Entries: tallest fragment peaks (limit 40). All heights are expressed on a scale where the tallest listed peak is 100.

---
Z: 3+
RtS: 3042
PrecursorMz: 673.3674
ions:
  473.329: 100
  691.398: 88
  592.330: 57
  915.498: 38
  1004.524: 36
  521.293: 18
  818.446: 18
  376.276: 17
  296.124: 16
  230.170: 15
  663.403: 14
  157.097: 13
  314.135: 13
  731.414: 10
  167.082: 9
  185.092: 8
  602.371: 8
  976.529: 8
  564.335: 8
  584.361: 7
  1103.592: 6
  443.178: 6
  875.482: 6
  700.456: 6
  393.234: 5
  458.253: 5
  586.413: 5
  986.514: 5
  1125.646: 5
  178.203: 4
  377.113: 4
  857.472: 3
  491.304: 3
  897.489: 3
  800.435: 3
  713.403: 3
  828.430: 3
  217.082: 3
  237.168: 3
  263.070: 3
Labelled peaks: y2+ at 473.329, b4+ at 691.398, b3+ at 592.330, y6+ at 915.498, b7+ at 1004.524, b2+ at 521.293, y5+ at 818.446, y1+ at 376.276, int. PSE-H2O at 296.124, whole tag at 230.170, a4+ at 663.403, int. PS-CO at 157.097, int. PSE at 314.135, y4+ at 731.414, int. PS-H2O at 167.082, int. PS at 185.092, y3+ at 602.371, a7+ at 976.529, a3+ at 564.335, y3-H2O+ at 584.361, b8+ at 1103.592, int. PSEE at 443.178, b6+ at 875.482, b1+ at 393.234, y6++ at 458.253, b7-H2O+ at 986.514, b6-H2O+ at 857.472, y6-H2O+ at 897.489, y5-H2O+ at 800.435, y4-H2O+ at 713.403, int. SE at 217.082, y2++ at 237.168
Candidates:
#1 [+229.1629]-YQAVPSEVPSEEPK[+229.1629]: high, 99%
Modified residues: a TMT 6/10/11-plex tag on the N-terminus and a TMT 6/10/11-plex tag on K14; Formula: C85[13C]8H146N18[15N]2O29; Mass error: +1.5 ppm; Share of listed intensity explained: 95%; Cleavages seen: 12 of 13; From protein: Eukaryotic translation initiation factor 2A (Eif2a, Q8BJW6); Precursor neutral mass: 2017.080 Da

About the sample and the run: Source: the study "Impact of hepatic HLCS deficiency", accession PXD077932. Species sampled: Mus musculus. Sample details: run type: fraction series; material: liver; genotype: Hlcs floxed; time: 24 h fasted; tmt mix: eGFP-injected control and iCre-injected Hlcs liver knockout; fraction: 18. The peptides come from proteins digested with trypsin. The mass spectrometer used was Orbitrap Fusion Lumos, with HCD as the fragmentation method.